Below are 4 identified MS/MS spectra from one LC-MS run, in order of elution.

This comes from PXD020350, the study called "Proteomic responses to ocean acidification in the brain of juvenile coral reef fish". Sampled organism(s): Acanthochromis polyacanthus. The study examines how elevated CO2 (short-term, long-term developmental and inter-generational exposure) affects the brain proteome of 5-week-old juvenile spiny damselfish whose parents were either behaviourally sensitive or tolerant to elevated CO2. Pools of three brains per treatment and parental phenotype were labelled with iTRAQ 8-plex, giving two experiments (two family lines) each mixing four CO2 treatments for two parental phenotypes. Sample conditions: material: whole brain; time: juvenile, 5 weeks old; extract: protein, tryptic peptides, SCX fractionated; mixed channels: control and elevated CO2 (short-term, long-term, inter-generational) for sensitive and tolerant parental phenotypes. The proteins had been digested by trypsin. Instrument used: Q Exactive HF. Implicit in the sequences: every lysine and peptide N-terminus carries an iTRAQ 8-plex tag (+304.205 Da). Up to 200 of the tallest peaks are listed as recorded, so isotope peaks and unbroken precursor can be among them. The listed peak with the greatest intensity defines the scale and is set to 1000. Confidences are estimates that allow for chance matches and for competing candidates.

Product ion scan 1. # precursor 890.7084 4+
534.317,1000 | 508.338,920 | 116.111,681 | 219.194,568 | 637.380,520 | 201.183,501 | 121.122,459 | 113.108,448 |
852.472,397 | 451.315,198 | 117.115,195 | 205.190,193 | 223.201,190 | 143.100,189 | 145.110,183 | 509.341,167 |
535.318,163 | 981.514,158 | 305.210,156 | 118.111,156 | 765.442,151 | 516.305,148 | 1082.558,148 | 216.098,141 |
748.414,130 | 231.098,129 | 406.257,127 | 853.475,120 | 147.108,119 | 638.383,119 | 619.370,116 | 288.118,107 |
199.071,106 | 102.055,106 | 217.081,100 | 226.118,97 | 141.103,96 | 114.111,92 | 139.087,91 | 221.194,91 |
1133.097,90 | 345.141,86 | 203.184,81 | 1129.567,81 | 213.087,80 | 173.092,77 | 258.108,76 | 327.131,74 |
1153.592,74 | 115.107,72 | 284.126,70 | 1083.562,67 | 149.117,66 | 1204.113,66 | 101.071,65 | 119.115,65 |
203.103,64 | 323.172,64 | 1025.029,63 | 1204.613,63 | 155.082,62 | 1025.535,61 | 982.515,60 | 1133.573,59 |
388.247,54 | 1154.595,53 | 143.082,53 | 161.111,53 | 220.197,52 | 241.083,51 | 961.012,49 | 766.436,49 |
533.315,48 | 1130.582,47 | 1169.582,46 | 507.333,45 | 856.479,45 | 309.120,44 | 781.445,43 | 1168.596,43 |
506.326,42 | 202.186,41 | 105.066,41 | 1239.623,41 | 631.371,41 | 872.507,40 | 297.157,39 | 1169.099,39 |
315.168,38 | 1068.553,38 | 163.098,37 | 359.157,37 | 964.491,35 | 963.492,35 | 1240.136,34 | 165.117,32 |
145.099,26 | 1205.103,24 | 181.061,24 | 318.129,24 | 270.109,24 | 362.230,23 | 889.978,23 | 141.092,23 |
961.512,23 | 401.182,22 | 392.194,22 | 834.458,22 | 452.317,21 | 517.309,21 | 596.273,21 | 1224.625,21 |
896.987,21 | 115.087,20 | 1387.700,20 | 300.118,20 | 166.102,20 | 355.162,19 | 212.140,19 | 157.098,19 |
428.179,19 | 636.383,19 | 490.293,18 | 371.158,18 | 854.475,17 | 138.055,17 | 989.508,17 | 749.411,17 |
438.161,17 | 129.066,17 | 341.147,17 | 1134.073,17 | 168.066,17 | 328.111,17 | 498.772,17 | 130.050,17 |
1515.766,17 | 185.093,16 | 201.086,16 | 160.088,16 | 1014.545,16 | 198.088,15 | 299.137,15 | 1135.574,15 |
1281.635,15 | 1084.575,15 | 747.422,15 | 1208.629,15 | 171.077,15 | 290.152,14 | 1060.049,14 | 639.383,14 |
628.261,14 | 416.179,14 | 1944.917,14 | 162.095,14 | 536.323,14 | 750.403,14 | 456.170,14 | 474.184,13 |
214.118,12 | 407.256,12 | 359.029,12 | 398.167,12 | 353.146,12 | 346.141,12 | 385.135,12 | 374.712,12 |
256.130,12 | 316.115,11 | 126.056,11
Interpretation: TQPPQSADKTEEGASEAAATESQEGK
Conf.: very high
Peaks accounted for:
Q immonium 101.07
E immonium 102.06
tag reporter 113.11
tag reporter 114.11
internal-AA-CO 115.09
tag reporter 115.11
tag reporter 116.11
tag reporter 117.12
tag reporter 118.11
tag reporter 119.12
tag reporter 121.12
internal-GA 129.07
internal-AA 143.08
internal-AT-H2O 155.08
internal-AT 173.09
internal-QS-H2O 198.09
internal-SE-H2O 199.07
internal-EA 201.09
internal-TE-CO 203.10
internal-TE-H2O 213.09
internal-AAA 214.12
internal-QS 216.10
internal-SE 217.08
internal-QP 226.12
internal-TE 231.10
internal-QE 258.11
internal-ASE-H2O 270.11
internal-ASE 288.12
internal-TES-H2O 300.12
tag ion 305.21
internal-AAAT 315.17
internal-EEG 316.12
internal-TES 318.13
internal-QPP 323.17
internal-ESQ-H2O 327.13
internal-ESQ 345.14
internal-ESQ M+1 346.14
internal-ASEA 359.16
y4-NH3++ 374.71
b1 406.26
y1 451.32
y1 M+1 452.32
internal-ESQE 474.18
a2 506.33
y2 508.34
y2 M+1 509.34
b2-H2O 516.31
b2-H2O M+1 517.31
b2 534.32
b2 M+1 535.32
b2 M+2 536.32
y3-H2O 619.37
b3 631.37
y3 637.38
y3 M+1 638.38
y3 M+2 639.38
y4-H2O 747.42
y4-NH3 748.41
y4-NH3 M+1 749.41
y4 765.44
b9++ 781.45
y5-H2O 834.46
y5 852.47
y5 M+1 853.48
y5 M+2 854.48
b5 856.48
b12++ 961.01
b12++ M+1 961.51
y6-H2O 963.49
y6-NH3 964.49
y6 981.51
y6 M+1 982.52
b13++ 989.51
b7 1014.55
b14++ 1025.03
b14++ M+1 1025.54
b15-NH3++ 1060.05
b15++ 1068.55
y7 1082.56
y7 M+1 1083.56
y7 M+2 1084.58
b8 1129.57
y8-H2O 1135.57
y8 1153.59
y8 M+1 1154.60
b17++ 1168.60
b17++ M+1 1169.10
b18++ 1204.11
b18++ M+1 1204.61
y9 1224.63
b19++ 1239.62
b19++ M+1 1240.14
b20-NH3++ 1281.64

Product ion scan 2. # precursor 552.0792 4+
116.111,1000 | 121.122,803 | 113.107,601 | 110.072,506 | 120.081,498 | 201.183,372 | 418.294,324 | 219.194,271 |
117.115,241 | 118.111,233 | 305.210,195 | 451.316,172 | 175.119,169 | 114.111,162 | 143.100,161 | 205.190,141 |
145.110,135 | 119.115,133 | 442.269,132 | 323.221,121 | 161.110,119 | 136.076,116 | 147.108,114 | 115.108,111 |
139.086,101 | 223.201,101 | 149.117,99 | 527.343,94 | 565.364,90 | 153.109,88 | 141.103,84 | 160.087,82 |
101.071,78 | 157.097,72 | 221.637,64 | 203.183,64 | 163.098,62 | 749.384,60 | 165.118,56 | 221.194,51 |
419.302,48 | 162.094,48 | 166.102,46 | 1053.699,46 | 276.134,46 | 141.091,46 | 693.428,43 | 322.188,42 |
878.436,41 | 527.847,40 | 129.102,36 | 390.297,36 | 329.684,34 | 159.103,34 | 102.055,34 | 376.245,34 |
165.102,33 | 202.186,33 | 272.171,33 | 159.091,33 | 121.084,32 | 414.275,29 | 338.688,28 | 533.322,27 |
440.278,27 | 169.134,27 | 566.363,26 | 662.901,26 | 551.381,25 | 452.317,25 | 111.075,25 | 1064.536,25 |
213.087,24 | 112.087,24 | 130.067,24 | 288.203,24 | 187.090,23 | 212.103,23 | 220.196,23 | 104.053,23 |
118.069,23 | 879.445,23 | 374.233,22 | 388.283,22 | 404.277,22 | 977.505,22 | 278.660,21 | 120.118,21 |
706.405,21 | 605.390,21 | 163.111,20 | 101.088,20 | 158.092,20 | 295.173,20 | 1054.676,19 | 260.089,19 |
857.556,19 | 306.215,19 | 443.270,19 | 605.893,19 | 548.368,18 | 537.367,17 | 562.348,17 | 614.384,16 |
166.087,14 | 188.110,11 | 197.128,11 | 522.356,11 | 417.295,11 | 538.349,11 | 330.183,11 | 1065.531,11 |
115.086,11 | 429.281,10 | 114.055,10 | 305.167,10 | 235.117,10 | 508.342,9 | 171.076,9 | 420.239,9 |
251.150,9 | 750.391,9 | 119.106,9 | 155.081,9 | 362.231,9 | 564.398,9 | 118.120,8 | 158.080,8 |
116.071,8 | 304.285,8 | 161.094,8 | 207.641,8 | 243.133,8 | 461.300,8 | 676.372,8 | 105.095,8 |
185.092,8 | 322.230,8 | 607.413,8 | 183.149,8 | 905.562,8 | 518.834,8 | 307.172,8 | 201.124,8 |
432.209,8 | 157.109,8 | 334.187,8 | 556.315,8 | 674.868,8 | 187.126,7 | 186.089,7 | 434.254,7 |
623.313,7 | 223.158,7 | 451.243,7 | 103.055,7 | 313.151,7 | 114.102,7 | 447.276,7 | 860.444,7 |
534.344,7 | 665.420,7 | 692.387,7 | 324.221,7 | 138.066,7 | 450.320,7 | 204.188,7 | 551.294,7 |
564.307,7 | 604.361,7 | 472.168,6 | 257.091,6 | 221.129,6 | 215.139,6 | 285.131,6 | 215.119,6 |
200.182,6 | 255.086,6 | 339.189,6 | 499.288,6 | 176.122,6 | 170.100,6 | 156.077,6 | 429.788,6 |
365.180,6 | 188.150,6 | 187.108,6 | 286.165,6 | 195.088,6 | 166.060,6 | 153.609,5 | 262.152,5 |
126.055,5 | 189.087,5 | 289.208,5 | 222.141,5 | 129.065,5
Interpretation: IFQTSDGVPVHLKR
Conf.: very high
Peaks accounted for:
Q immonium 101.07
H immonium 110.07
H immonium M+1 111.08
R-NH3 immonium 112.09
tag reporter 113.11
tag reporter 114.10
tag reporter 114.11
tag reporter 115.11
tag reporter 116.11
tag reporter 117.12
tag reporter 118.11
tag reporter 118.12
tag reporter 119.11
tag reporter 119.12
tag reporter 120.12
tag reporter 121.12
y1-H2O 157.11
y1-NH3 158.09
y1 175.12
y1 M+1 176.12
internal-SDG 260.09
tag ion 305.21
tag ion M+1 306.22
internal-PVH 334.19
a1 390.30
b1 418.29
y4++ 429.28
y9+++ 442.27
y6-NH3++ 518.83
y6++ 527.34
y6++ M+1 527.85
a2 537.37
b2 565.36
b2 M+1 566.36
y8++ 605.39
y8++ M+1 605.89
y2 607.41
y9++ 662.90
a3 665.42
b3 693.43
y10++ 706.41
y4 857.56

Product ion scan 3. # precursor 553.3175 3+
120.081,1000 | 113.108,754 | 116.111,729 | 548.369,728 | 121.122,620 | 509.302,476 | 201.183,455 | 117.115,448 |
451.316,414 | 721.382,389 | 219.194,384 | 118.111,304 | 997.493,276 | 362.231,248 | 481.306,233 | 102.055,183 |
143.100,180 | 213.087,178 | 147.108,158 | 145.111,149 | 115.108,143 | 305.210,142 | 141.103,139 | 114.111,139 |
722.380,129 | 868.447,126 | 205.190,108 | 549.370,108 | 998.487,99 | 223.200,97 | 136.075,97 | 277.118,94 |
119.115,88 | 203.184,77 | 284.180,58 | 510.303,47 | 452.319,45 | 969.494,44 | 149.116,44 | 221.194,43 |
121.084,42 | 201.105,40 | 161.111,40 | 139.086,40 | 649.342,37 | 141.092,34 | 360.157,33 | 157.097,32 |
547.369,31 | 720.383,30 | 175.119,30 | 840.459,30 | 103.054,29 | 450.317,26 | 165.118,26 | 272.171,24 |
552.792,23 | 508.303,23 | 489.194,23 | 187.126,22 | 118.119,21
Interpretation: GFPDFELPK
Conf.: very high
Peaks accounted for:
E immonium 102.06
tag reporter 113.11
tag reporter 114.11
tag reporter 115.11
tag reporter 116.11
tag reporter 117.12
tag reporter 118.11
tag reporter 118.12
tag reporter 119.12
tag reporter 121.12
internal-PD 213.09
internal-FE 277.12
tag ion 305.21
internal-FPD 360.16
b1 362.23
y1 451.32
y1 M+1 452.32
a2 481.31
internal-PDFE 489.19
b2 509.30
b2 M+1 510.30
y2 548.37
y2 M+1 549.37
b4 721.38
b4 M+1 722.38
a5 840.46
b5 868.45
a6 969.49
b6 997.49
b6 M+1 998.49

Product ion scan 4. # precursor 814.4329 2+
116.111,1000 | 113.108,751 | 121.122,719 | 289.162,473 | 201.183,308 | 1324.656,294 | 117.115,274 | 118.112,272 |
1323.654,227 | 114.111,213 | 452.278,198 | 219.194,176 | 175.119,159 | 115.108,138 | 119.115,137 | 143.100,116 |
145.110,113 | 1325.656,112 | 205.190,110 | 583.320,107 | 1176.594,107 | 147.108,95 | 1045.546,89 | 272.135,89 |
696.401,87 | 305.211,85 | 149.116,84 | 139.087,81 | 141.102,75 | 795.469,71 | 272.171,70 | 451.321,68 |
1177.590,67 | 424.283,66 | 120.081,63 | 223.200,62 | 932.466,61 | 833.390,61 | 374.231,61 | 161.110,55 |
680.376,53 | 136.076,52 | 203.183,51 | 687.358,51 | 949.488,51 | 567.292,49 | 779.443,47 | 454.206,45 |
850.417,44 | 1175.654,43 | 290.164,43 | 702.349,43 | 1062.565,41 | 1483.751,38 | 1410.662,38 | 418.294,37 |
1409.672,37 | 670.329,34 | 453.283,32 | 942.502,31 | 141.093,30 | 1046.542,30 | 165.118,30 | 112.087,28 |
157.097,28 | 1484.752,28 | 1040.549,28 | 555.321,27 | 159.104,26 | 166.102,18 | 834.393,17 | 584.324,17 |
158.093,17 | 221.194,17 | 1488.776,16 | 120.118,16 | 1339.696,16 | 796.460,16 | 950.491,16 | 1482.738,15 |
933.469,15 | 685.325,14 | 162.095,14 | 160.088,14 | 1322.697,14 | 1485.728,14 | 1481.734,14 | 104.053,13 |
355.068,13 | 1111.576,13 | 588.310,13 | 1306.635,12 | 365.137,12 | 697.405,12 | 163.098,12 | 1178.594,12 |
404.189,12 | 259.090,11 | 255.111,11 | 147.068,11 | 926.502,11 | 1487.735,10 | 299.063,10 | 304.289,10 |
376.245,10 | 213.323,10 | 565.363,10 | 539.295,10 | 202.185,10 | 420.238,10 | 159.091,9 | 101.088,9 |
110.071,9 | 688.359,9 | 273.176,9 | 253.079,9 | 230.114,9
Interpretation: FMLVMNALDNR
Conf.: very high
Peaks accounted for:
M immonium 104.05
R-NH3 immonium 112.09
tag reporter 113.11
tag reporter 114.11
tag reporter 115.11
tag reporter 116.11
tag reporter 117.12
tag reporter 118.11
tag reporter 119.12
tag reporter 120.12
tag reporter 121.12
y1-NH3 158.09
y1 175.12
y2-NH3 272.14
y2 289.16
y2 M+1 290.16
tag ion 305.21
y3 404.19
a1 424.28
b1 452.28
b1 M+1 453.28
a2 555.32
b2 583.32
b2 M+1 584.32
y5 588.31
y6-NH3 685.33
b3 696.40
b3 M+1 697.41
y6 702.35
b4 795.47
y7 833.39
y7 M+1 834.39
b5 926.50
y8 932.47
y8 M+1 933.47
b6 1040.55
y9 1045.55
y9 M+1 1046.54
b7 1111.58
y10 1176.59
y10 M+1 1177.59
y10 M+2 1178.59
b9-NH3 1322.70
b9 1339.70